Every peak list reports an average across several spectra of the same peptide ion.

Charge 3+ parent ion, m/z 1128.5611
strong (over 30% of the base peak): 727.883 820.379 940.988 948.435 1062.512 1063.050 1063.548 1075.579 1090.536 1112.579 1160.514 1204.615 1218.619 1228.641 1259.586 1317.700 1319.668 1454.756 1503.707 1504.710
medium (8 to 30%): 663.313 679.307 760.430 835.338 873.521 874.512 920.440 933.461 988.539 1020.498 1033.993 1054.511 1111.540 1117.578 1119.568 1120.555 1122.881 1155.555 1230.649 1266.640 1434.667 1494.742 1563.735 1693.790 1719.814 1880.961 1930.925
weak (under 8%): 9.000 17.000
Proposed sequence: DRC[Carbamidomethyl]NAAFLPDVPFPDTLHLESDLATALAASR (fairly confident, 90%)
Formula: C148H231N41O48S; Monoisotopic mass: 3382.6616 Da; Share of listed intensity explained: 68%; Cleavages seen: 11 of 30; Species: Escherichia coli
Labelled peaks: 1160.514 -> b10 | 948.435 -> b8 | 1063.548 -> y20 2+ iso1 | 1204.615 -> y12 | 1317.700 -> y13 | 1259.586 -> b11 | 1063.050 -> y20 2+ | 1075.579 -> y11 | 1454.756 -> y14 | 940.988 -> y18 2+ | 1112.579 -> y21 2+ | 727.883 -> y14 2+ | 1504.710 -> b13 iso1 | 1503.707 -> b13 | 1090.536 -> b19 2+ | 1218.619 -> y23 2+ | 1033.993 -> b18 2+ | 1122.881 -> parent-NH3 3+ | 873.521 -> y9 | 988.539 -> y10 | 760.430 -> y8 | 1880.961 -> y18 | 1266.640 -> y24-NH3 2+ | 920.440 -> a8 | 874.512 -> y9 iso1

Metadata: Taxon: Escherichia coli. Fragmentation method: HCD.